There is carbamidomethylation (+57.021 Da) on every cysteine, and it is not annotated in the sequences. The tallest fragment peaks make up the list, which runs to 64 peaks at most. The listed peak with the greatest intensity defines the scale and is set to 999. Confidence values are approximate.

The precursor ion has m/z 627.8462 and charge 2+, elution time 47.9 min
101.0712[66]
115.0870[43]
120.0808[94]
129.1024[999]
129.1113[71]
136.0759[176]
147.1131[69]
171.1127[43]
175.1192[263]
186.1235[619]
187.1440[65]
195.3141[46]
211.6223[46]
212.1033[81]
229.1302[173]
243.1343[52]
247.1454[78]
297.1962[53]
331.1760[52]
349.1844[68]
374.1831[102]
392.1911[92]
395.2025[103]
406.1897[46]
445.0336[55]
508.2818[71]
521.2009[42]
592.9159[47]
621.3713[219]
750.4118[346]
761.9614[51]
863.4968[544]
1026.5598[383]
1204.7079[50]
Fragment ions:
175.1192 y1
395.2025 y3
508.2818 y4
621.3713 y5
750.4118 y6
863.4968 y7
1026.5598 y8
229.1302 b2
392.1911 b3
212.1033 b2-NH3
374.1831 b3-H2O
171.1127 LG internal
243.1343 LE internal
136.0759 imm(Y)
Proposed peptides:
1) [+43.0058]-GKYLELLGYR (almost certain)
Modified residues: carbamylation on the N-terminus; Formula: C58H91N15O16; Monoisotopic mass: 1253.6768 Da; Precursor error: +0.8 ppm; Intensity explained: 50%; Backbone bonds with an ion: 7 of 9; From protein: Protein transport protein Sec31A (SEC31A, O94979); Protein positions: 487-496

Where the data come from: This one is from Homo sapiens. Recorded for this sample: material: lung tissue; clinical group: lung squamous cell carcinoma tumor; method: label-free LC-MS/MS, Q Exactive, basic reversed-phase fractionation; fraction: bRPLC fraction 09. Proteins were proteolysed with trypsin. These are HCD spectra.